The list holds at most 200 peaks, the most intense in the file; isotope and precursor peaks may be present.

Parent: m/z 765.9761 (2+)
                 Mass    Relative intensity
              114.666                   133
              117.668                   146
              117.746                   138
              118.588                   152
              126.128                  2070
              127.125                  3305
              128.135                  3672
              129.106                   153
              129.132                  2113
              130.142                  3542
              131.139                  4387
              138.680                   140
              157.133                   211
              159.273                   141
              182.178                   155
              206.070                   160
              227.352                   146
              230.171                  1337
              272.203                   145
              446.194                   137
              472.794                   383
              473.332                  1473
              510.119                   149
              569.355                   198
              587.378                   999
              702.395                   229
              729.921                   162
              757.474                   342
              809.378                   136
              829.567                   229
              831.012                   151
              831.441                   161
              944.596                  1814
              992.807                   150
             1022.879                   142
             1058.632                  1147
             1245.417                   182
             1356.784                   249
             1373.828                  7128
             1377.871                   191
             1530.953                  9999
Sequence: [TMT6plex]-K[TMT6plex]LEDNPK[TMT6plex] [firm]
Modified residues: a TMT 6/10/11-plex tag on the N-terminus, a TMT 6/10/11-plex tag on K1 and a TMT 6/10/11-plex tag on K7
Molecular formula: C60[13C]12H122N13[15N]3O19
Calculated monoisotopic mass: 1529.9386 Da
Mass error: -0.6 ppm
Backbone bonds with an ion: 4 of 6
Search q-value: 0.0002
Source protein: Elongation factor 1-alpha 2 (Eef1a2, P62631)
Protein positions: 386-392
Taxon: Mus musculus
Observed mass: 1529.938 Da
Order not fixed by the main ion series: K1-L2, P6-K7
Fragment annotation: 126.128: tag reporter; 127.125: tag reporter; 128.135: tag reporter; 129.132: tag reporter; 130.142: tag reporter; 131.139: tag reporter; 230.171: whole tag; 472.794: b4(2+); 473.332: y2; 587.378: y3; 702.395: y4; 757.474: parent-17(2+); 829.567: b3; 831.441: y5; 944.596: b4; 1058.632: b5; 1530.953: parent

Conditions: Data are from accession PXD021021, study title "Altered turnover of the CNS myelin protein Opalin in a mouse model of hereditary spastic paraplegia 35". Species sampled: Mus musculus. Myelin purified from brain by sucrose gradient; acetone precipitation, DTT reduction, acrylamide alkylation, trypsin digestion, TMTsixplex labelling, OFFGEL fractionation (12 fractions), StageTip desalting; Easy-nLC C18 60 min gradient, Orbitrap Velos HCD top10. Experimental condition: material: brain myelin; mixed conditions: wild type and FA2H knockout at 6, 13 and 17 months. Digestion was done with trypsin. Instrument | LTQ Orbitrap Velos. The software merged each recognised isotope cluster into one peak at charge 1.